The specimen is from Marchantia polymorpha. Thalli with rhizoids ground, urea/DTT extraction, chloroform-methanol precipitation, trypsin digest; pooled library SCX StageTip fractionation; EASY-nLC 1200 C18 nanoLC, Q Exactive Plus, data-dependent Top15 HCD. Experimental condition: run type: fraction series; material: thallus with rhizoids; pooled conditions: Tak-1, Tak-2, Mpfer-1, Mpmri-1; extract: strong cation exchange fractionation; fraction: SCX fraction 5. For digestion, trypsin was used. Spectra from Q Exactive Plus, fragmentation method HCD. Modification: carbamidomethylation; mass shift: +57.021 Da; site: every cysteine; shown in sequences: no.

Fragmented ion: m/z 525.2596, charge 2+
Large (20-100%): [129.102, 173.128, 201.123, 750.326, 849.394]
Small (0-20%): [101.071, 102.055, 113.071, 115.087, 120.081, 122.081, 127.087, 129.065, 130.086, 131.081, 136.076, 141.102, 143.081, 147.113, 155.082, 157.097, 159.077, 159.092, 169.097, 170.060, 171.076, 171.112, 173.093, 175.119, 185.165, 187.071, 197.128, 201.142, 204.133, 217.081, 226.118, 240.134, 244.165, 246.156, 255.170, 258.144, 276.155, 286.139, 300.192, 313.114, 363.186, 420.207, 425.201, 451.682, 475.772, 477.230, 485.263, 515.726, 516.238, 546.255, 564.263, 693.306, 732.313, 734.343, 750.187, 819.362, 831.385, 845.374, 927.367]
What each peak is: 147.113: y1, 276.155: y2, 363.186: y3, 420.207: y4, 477.230: y5, 564.263: y6, 693.306: y7, 750.326: y8, 849.394: y9, 425.201: y9(2+), 201.123: b2, 300.192: b3, 129.102: y1-H2O, 130.086: y1-NH3, 258.144: y2-H2O, 546.255: y6-H2O, 732.313: y8-H2O, 831.385: y9-H2O, 173.128: a2, 157.097: int(VG), 159.077: int(GE-CO), 187.071: int(GE), 217.081: int(ES), 286.139: int(VGE), 102.055: imm(E)
Top hit: SLVGESGGSEK (confident)
Chemical formula: C42H72N12O19; Calculated monoisotopic mass: 1048.5037 Da; Mass error: +0.9 ppm; Bonds covered: 9 of 10; Protein: NAD-dependent epimerase/dehydratase domain-containing protein (AXG93_1757s1090, A0A176WNV3); Organism: Marchantia polymorpha; Precursor neutral mass: 1048.505 Da